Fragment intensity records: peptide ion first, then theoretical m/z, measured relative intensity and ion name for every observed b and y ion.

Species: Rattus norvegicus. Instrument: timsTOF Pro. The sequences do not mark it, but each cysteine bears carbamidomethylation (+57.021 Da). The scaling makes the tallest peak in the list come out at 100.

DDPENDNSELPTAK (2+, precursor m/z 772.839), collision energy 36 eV
<pre>
mz 416.2504 intens 55 "y4"
mz 457.1565 intens 77 "b4"
mz 529.3344 intens 95 "y5"
mz 571.1995 intens 51 "b5"
mz 658.3770 intens 51 "y6"
mz 686.2264 intens 20 "b6"
mz 745.4091 intens 34 "y7"
mz 800.2693 intens 45 "b7"
mz 859.4520 intens 80 "y8"
mz 887.3013 intens 45 "b8"
mz 974.4789 intens 60 "y9"
mz 1016.3439 intens 34 "b9"
mz 1088.5219 intens 100 "y10"
mz 1129.4280 intens 27 "b10"
mz 1217.5645 intens 37 "y11"
mz 1314.6172 intens 62 "y12"
mz 1327.5284 intens 41 "b12"
</pre>

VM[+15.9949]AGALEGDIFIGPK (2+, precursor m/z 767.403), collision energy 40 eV
<pre>
mz 247.1111 intens 79 "b2"
mz 301.1870 intens 59 "y3"
mz 375.1697 intens 86 "b4"
mz 446.2068 intens 74 "b5"
mz 561.3395 intens 37 "y5"
mz 674.4236 intens 100 "y6"
mz 688.3334 intens 91 "b7"
mz 846.4720 intens 50 "y8"
mz 975.5146 intens 33 "y9"
mz 1088.5986 intens 31 "y10"
mz 1120.5343 intens 33 "b11"
mz 1159.6357 intens 26 "y11"
mz 1216.6572 intens 86 "y12"
mz 1287.6943 intens 40 "y13"
</pre>

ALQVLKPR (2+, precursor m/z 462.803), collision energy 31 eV
<pre>
mz 272.1717 intens 19 "y2"
mz 313.1870 intens 16 "b3"
mz 400.2667 intens 32 "y3"
mz 412.2554 intens 18 "b4"
mz 513.3508 intens 56 "y4"
mz 525.3395 intens 12 "b5"
mz 740.4777 intens 100 "y6"
mz 853.5618 intens 15 "y7"
</pre>

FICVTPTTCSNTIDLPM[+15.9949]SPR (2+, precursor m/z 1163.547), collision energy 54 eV
<pre>
mz 421.1904 intens 52 "b3"
mz 506.2391 intens 49 "y4"
mz 520.2588 intens 100 "b4"
mz 603.2919 intens 67 "y5"
mz 621.3065 intens 94 "b5"
</pre>

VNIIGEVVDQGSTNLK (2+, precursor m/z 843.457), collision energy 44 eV
<pre>
mz 214.1186 intens 48 "b2"
mz 260.1969 intens 27 "y2"
mz 327.2027 intens 100 "b3"
mz 374.2398 intens 43 "y3"
mz 440.2867 intens 74 "b4"
mz 475.2875 intens 14 "y4"
mz 562.3195 intens 24 "y5"
mz 619.3409 intens 41 "y6"
mz 626.3508 intens 47 "b6"
mz 725.4192 intens 41 "b7"
mz 747.3995 intens 31 "y7"
mz 824.4876 intens 7 "b8"
mz 862.4265 intens 30 "y8"
mz 961.4949 intens 98 "y9"
mz 1060.5634 intens 31 "y10"
mz 1189.6060 intens 5 "y11"
mz 1246.6273 intens 37 "y12"
mz 1359.7114 intens 51 "y13"
</pre>

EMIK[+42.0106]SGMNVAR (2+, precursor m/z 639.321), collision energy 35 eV
<pre>
mz 246.1561 intens 16 "y2"
mz 261.0904 intens 7 "b2"
mz 345.2245 intens 15 "y3"
mz 374.1744 intens 9 "b3"
mz 459.2674 intens 22 "y4"
mz 544.2800 intens 14 "b4"
mz 590.3079 intens 12 "y5"
mz 631.3120 intens 20 "b5"
mz 647.3293 intens 42 "y6"
mz 688.3334 intens 11 "b6"
mz 734.3614 intens 100 "y7"
mz 819.3739 intens 4 "b7"
mz 904.4669 intens 35 "y8"
mz 933.4169 intens 9 "b8"
mz 1017.5510 intens 28 "y9"
mz 1148.5914 intens 8 "y10"
</pre>

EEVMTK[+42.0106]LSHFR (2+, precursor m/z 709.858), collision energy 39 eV
<pre>
mz 259.0925 intens 36 "b2"
mz 322.1874 intens 27 "y2"
mz 358.1609 intens 45 "b3"
mz 459.2463 intens 44 "y3"
mz 489.2014 intens 13 "b4"
mz 546.2783 intens 98 "y4"
mz 590.2490 intens 7 "b5"
mz 659.3624 intens 90 "y5"
mz 760.3546 intens 13 "b6"
mz 829.4679 intens 79 "y6"
mz 873.4387 intens 19 "b7"
mz 930.5156 intens 100 "y7"
mz 960.4706 intens 19 "b8"
mz 1061.5560 intens 76 "y8"
mz 1097.5295 intens 10 "b9"
mz 1160.6245 intens 20 "y9"
mz 1244.5980 intens 7 "b10"
mz 1289.6671 intens 6 "y10"
</pre>

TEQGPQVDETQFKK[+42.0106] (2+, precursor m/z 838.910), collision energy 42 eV
<pre>
mz 231.0975 intens 32 "b2"
mz 317.2183 intens 24 "y2"
mz 359.1561 intens 64 "b3"
mz 416.1776 intens 44 "b4"
mz 464.2867 intens 41 "y3"
mz 513.2303 intens 14 "b5"
mz 592.3453 intens 23 "y4"
mz 641.2889 intens 23 "b6"
mz 693.3930 intens 60 "y5"
mz 740.3574 intens 43 "b7"
mz 822.4356 intens 38 "y6"
mz 855.3843 intens 8 "b8"
mz 937.4625 intens 100 "y7"
mz 984.4269 intens 11 "b9"
mz 1036.5310 intens 39 "y8"
mz 1085.4746 intens 7 "b10"
mz 1164.5895 intens 12 "y9"
mz 1213.5331 intens 5 "b11"
mz 1261.6423 intens 14 "y10"
mz 1318.6638 intens 22 "y11"
mz 1360.6016 intens 11 "b12"
mz 1446.7223 intens 15 "y12"
</pre>

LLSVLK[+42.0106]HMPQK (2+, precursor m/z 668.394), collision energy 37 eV
<pre>
mz 275.1714 intens 32 "y2"
mz 314.2074 intens 38 "b3"
mz 372.2242 intens 41 "y3"
mz 413.2758 intens 38 "b4"
mz 503.2646 intens 32 "y4"
mz 526.3599 intens 45 "b5"
mz 640.3235 intens 43 "y5"
mz 696.4655 intens 41 "b6"
mz 810.4291 intens 84 "y6"
mz 833.5244 intens 31 "b7"
mz 923.5131 intens 100 "y7"
mz 964.5648 intens 35 "b8"
mz 1022.5815 intens 47 "y8"
mz 1109.6135 intens 25 "y9"
mz 1222.6976 intens 35 "y10"
</pre>

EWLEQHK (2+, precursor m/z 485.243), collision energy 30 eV
<pre>
mz 284.1717 intens 36 "y2"
mz 316.1292 intens 35 "b2"
mz 412.2303 intens 16 "y3"
mz 541.2729 intens 34 "y4"
mz 654.3569 intens 100 "y5"
mz 823.3734 intens 6 "b6"
mz 840.4363 intens 17 "y6"
</pre>

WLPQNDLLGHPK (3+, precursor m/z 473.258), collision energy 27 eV
<pre>
mz 244.1656 intens 46 "y2"
mz 300.1707 intens 4 "b2"
mz 332.7107 intens 36 "y6^2"
mz 381.2245 intens 25 "y3"
mz 438.2459 intens 28 "y4"
mz 551.3300 intens 65 "y5"
mz 559.8013 intens 100 "y10^2"
mz 616.3433 intens 34 "y11^2"
mz 664.4141 intens 30 "y6"
mz 754.3519 intens 29 "b6"
mz 779.4410 intens 22 "y7"
mz 893.4839 intens 40 "y8"
mz 1021.5425 intens 44 "y9"
</pre>